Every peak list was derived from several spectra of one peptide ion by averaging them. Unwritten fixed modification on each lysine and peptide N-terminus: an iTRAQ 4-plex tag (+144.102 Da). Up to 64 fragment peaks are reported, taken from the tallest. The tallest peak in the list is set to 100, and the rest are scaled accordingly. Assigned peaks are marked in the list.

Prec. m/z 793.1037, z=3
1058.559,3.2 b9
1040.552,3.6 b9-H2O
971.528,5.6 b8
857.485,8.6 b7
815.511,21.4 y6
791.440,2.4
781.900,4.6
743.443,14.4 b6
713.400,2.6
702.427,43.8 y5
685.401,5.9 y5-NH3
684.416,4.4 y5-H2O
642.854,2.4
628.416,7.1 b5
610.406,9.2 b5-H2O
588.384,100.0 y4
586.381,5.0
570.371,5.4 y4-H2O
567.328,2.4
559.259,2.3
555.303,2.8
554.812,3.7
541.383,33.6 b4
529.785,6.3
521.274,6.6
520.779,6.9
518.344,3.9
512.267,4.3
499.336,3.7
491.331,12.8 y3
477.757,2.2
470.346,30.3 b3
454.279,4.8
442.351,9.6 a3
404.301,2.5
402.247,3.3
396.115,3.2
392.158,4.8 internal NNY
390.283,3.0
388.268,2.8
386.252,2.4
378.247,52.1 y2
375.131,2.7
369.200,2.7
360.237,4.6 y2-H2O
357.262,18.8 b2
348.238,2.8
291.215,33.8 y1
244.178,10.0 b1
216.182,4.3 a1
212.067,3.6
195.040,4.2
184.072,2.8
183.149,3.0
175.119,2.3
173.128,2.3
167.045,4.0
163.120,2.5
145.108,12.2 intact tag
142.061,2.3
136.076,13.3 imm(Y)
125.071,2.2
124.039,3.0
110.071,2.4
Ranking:
1. VILASDNNSINNYINPLSK (firm, 99%)
PTMs: only the fixed ones; Chemical formula: C99[13C]6H173N27[15N]2O33; Theoretical neutral mass: 2376.2893 Da; Explained intensity: 79%

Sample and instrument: Taxon: Plasmodium falciparum. How were the ions fragmented? By HCD.